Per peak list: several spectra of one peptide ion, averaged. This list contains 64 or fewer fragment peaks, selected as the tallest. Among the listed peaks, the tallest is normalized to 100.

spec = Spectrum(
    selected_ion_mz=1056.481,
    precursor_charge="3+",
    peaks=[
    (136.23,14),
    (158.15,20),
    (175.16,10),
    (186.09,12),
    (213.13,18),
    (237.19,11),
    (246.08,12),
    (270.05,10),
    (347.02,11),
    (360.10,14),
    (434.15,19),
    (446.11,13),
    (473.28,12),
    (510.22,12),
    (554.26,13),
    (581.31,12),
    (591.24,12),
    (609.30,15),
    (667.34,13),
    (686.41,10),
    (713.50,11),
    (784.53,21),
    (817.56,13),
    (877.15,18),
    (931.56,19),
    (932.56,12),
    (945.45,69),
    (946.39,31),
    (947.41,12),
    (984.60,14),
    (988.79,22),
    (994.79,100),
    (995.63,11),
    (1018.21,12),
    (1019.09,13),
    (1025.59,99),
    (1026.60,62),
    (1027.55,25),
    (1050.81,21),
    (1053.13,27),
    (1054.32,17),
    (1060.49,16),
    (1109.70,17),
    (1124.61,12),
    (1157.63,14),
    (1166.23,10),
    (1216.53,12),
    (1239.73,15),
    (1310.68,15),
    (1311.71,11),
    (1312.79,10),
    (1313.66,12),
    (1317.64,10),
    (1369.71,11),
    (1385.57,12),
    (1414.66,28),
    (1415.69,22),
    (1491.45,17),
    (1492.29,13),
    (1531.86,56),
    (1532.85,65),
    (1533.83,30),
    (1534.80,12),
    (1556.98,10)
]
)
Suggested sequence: NAPDGSFFLLHAC(cam)AHN(deam)PTGVDPTEEQWR
Match probability: 95%
Mods: carbamidomethylation on C13 and deamidation on N16
Matched intensity: 29%
Cleavages seen: 9 of 27
Stretches of unproven order: N1-A2, P3-D4, G5-S6, F7-N16, G19-V20, P22-W27
Assigned peaks: 158.15 is a2 or y1-NH3 | 175.16 is y1 | 186.09 is b2 | 473.28 is y7++ | 945.45 is y7 | 946.39 is y7 isotope | 994.79 is y26+++ | 1050.81 is p-H2O+++ | 1060.49 is y8 | 1216.53 is y10 | 1313.66 is y22++ | 1317.64 is y11 | 1385.57 is y24++ | 1414.66 is y12 | 1415.69 is y12 isotope

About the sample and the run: The origin of the sample is Zea mays. Acquired with HCD fragmentation. MS2 resolution: low (0.5 m/z tolerance).